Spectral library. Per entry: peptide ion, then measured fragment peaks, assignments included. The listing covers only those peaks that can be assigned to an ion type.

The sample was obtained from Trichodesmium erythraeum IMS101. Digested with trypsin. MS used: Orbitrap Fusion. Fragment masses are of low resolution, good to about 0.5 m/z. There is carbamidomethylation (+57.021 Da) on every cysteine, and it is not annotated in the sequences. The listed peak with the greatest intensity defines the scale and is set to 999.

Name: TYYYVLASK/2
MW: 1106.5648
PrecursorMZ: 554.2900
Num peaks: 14
129.12 46 y1-H2O
136.14 275 imm(Y)
147.13 49 y1
234.18 114 y2
237.12 999 a2
265.11 121 b2
305.19 134 y3
418.27 191 y4
419.26 56 y4 13C
517.36 144 y5
680.39 180 y6
681.34 75 y6 13C
843.47 296 y7
844.45 123 y7 13C
How sure: almost certain, 99%

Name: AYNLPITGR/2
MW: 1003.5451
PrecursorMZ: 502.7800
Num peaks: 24
136.26 155 imm(Y)
175.24 42 y1
207.25 247 a2
232.33 20 y2
235.18 170 b2
272.25 33 y5^2
316.25 34 y3-NH3
321.19 14 a3
333.28 42 y3
349.20 170 b3
350.20 32 b3 13C
446.31 61 y4
447.28 14 y4 13C
525.36 16 y5-H2O
526.33 59 y5-NH3
527.37 16 y5-NH3 13C
543.38 999 y5
544.31 294 y5 13C
656.41 109 y6
657.41 43 y6 13C
753.42 68 y7-NH3
754.42 33 y7-NH3 13C
770.45 336 y7
771.42 144 y7 13C
How sure: almost certain, 99%